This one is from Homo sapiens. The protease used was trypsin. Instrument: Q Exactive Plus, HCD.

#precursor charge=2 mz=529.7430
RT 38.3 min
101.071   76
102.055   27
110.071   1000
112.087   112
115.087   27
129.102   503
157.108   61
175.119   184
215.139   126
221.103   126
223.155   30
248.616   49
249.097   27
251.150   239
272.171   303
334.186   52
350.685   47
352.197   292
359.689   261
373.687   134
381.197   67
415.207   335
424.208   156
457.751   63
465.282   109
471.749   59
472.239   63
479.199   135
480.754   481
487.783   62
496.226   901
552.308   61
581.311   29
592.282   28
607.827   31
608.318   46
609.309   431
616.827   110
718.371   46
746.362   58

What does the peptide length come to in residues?
Residues: 8.

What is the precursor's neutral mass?
Computed: 1057.471 Da. Method: (m/z − 1.00728) × 2.

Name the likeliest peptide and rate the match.
RSHDLHT(ph)L
Posterior probability: 0.99

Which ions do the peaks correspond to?
110.071 immonium H
112.087 immonium R-NH3
215.139 y2-H3PO4
223.155 LH-CO internal
248.616 b4++
251.150 LH internal
352.197 y3-H3PO4
373.687 b6++
381.197 b3
415.207 b7-H3PO4++
465.282 y4-H3PO4
479.199 b4-NH3
480.754 precursor-H3PO4++
496.226 b4
581.311 a5
592.282 b5-NH3
609.309 b5
718.371 a6
746.362 b6

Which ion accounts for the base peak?
For m/z 110.071, the assignment is immonium H: the immonium ion of histidine.

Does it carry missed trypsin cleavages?
1 found, after R1.